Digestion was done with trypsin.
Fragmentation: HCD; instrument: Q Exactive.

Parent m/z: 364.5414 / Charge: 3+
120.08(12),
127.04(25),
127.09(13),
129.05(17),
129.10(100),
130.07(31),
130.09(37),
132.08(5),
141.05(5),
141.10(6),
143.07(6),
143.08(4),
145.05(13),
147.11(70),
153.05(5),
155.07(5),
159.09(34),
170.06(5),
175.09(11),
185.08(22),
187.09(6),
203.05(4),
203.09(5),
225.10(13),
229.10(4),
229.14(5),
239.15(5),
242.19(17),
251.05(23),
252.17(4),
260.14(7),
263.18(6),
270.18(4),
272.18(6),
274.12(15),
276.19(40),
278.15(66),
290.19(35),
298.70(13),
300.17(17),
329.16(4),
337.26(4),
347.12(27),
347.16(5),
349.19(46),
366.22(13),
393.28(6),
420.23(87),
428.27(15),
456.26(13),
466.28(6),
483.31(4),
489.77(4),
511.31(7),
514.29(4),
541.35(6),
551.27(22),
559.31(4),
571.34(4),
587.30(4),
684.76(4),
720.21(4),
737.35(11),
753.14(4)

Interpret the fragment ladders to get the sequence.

A neutral mass of 1090.602 Da follows from the precursor at m/z 364.5414 with charge 3+.

y series, reading in from the C-terminus, initial value water plus a proton (19.018):
y1 147.11: +128.09 = K
y2 278.15: +131.04 = M
y3 349.19: +71.04 = A
y4 420.23: +71.04 = A
y5 551.27: +131.04 = M
y6 737.35: +186.08 = W
Taking the last y ion from MH+ leaves 354.26 = an open gap

Here is the b series, read from the N-terminus and starting from a proton (1.007):
b2 242.19: +241.18 = a gap that may be K + L/I (this step gives no order)
b4 541.35: +299.16 = a gap that may be L/I + W (this step gives no order)

The complement of y 737.35 lies 113.08 from b 242.19: L/I

These steps get as far as (241.18 Da)LWMAAMK, leaving the gaps open. Any L could be I.

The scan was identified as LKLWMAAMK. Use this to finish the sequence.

241.18 = LK (calculated 241.179)
The peptide's calculated mass is 1090.603 Da.

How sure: 0.99
Peak identities: y(1)-H2O = 129.10, y(4) = 420.23, y(1) = 147.11, y(2) = 278.15, y(3) = 349.19, y(1)-NH3 = 130.09, immonium W = 159.09, y(5) = 551.27, b(2) = 242.19, internal MAA = 274.12, internal KLW = 428.27, y(6) = 737.35, y(2)-H2O = 260.14, b(4) = 541.35, y(8)(2+) = 489.77, b(3)-H2O = 337.26, internal KLWM = 559.31